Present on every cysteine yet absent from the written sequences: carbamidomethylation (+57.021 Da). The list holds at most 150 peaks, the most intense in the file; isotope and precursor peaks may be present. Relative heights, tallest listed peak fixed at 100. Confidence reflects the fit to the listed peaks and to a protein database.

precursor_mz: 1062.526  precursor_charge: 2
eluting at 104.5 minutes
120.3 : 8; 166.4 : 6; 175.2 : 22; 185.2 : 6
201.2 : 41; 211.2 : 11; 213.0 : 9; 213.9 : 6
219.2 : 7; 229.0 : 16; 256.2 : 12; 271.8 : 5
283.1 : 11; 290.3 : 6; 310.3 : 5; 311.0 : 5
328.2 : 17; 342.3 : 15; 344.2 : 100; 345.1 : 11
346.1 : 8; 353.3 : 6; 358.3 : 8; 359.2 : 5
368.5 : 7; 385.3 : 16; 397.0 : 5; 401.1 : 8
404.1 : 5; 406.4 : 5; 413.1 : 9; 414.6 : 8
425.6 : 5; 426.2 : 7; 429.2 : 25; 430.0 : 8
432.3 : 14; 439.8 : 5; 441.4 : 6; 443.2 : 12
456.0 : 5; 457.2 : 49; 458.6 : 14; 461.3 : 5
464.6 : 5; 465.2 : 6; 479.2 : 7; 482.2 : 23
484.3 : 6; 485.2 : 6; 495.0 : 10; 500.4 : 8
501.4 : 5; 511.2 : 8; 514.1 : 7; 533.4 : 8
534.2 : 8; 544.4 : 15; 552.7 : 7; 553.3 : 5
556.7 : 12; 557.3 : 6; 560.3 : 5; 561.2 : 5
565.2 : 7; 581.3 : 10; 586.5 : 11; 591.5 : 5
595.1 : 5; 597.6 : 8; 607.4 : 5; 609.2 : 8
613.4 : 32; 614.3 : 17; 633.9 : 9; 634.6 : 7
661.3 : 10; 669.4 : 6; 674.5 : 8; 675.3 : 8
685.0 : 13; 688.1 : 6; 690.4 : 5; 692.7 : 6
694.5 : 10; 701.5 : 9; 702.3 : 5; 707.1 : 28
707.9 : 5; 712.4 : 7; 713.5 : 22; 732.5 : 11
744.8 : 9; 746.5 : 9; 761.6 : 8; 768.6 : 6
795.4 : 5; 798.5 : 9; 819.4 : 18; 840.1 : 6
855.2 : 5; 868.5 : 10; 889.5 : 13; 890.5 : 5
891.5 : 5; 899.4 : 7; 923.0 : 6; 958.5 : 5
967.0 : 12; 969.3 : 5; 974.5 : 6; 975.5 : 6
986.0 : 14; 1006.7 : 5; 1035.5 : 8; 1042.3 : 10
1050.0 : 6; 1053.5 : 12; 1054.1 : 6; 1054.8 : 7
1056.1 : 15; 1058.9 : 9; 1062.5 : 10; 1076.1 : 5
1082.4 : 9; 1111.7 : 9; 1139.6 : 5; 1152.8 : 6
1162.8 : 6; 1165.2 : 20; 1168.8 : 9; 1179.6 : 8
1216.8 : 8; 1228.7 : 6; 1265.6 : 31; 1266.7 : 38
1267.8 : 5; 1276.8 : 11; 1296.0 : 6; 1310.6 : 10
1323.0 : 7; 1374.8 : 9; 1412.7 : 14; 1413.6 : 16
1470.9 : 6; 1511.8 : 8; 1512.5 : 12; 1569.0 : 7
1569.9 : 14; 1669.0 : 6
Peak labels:
* 344.2 = b3
* 457.2 = b4
* 201.2 = a2
* 613.4 = b6
* 1265.6 = y11
* 707.1 = y12++
* 429.2 = a4
* 175.2 = y1
* 819.4 = y7
* 614.3 = b6 13C
* 432.3 = y3
* 1412.7 = y12
* 211.2 = b2-H2O
* 732.5 = y6
* 661.3 = y5
* 1374.8 = b13-H2O
* 1511.8 = y13
* 1035.5 = y9-H2O
* 533.4 = y4
* 712.4 = b7
* 890.5 = y8
Peptide: DLDIVGVFPDYASAQTAWR 99%
Elemental formula: C97H142N24O30
Monoisotopic mass: 2123.0324 Da
Measured neutral mass: 2123.037 Da
Residues whose order the peaks leave open: D1-D3, V5-G6, P9-Y11, A17-W18

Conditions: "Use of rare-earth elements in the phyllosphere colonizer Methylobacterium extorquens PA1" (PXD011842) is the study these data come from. The analysed material came from Methylorubrum extorquens PA1. Sample conditions: strain: PA1; material: bacterial cells. Proteolysis was carried out with trypsin. The spectra come from Orbitrap Fusion, and fragmentation was by HCD. Expect fragment mass errors of up to 0.5 m/z.